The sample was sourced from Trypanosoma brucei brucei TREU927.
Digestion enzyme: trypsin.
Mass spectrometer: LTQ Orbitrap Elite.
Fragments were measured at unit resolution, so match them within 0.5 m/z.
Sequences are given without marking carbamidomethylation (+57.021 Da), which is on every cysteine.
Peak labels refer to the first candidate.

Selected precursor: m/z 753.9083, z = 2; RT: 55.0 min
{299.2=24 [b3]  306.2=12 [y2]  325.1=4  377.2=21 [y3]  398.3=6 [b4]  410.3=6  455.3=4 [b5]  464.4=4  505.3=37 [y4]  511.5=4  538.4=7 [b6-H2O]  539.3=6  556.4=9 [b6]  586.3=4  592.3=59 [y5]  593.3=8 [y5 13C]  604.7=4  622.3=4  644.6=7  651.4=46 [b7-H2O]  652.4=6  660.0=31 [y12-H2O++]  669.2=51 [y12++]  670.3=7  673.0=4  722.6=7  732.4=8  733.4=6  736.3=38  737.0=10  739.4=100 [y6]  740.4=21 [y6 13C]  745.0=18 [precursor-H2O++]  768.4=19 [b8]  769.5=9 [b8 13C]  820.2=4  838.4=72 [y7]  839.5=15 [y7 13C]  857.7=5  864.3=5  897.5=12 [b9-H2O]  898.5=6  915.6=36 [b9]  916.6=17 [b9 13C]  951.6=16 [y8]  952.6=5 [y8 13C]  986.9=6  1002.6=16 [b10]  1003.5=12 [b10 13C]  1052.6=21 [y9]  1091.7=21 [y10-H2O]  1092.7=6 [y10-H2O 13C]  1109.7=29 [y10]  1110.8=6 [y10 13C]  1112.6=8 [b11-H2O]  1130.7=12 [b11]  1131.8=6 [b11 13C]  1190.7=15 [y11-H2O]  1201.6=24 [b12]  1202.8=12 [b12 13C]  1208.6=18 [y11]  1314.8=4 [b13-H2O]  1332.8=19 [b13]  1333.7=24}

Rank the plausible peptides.
GLQVGTLVFSQAMR - 0.99

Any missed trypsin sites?
The peptide contains none.